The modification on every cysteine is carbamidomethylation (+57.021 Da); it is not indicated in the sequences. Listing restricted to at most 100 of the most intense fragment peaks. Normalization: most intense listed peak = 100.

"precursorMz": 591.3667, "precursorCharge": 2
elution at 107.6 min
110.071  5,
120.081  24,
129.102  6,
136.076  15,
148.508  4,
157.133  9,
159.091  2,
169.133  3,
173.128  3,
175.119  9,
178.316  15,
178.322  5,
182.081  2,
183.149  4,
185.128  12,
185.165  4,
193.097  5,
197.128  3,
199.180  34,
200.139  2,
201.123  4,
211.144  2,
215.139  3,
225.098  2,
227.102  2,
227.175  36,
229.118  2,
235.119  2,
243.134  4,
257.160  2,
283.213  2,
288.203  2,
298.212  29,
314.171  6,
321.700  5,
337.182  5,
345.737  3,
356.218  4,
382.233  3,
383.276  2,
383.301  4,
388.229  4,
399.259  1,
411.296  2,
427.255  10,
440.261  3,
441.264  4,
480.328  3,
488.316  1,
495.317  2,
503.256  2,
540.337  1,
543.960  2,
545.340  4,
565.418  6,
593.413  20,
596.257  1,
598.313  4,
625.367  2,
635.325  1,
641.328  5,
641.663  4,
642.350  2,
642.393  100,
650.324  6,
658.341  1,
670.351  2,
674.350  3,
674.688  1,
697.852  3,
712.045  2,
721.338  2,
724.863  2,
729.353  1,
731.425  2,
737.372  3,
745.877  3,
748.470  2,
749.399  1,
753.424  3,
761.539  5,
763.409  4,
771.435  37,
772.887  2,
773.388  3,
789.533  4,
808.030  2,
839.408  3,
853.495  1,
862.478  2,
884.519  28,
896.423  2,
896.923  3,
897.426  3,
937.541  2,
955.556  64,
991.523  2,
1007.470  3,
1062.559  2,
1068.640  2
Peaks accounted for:
| m/z | ion |
|---|---|
| 175.12 | y1 +R |
| 288.20 | y2 +L |
| 488.32 | y4 +SL |
| 545.34 | y5 +G |
| 642.39 | y6 +P |
| 321.70 | y6 2+ |
| 771.44 | y7 +E |
| 884.52 | y8 +L |
| 955.56 | y9 +A |
| 1068.64 | y10 +L |
| 227.18 | b2 +LL |
| 298.21 | b3 +A |
| 411.30 | b4 +L |
| 540.34 | b5 +E |
| 383.28 | y3-H2O |
| 625.37 | y6-NH3 |
| 753.42 | y7-H2O |
| 937.54 | y9-H2O |
| 199.18 | a2 |
| 383.30 | a4 |
| 157.13 | internal LA-CO |
| 173.13 | internal SL-CO |
| 185.13 | internal LA |
| 201.12 | internal SL |
| 215.14 | internal LE-CO |
| 227.10 | internal EP |
| 243.13 | internal LE |
| 314.17 | internal ALE |
| 427.26 | internal LALE |
ID: LLALEPGSLLR (firm)
Intensity explained: 62%

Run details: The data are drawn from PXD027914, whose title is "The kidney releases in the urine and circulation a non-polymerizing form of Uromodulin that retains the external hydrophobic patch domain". The sample: organism: Homo sapiens; method: Orbitrap Fusion Lumos, trypsin digest, EThcD. Digest: trypsin. Ions fragmented via HCD.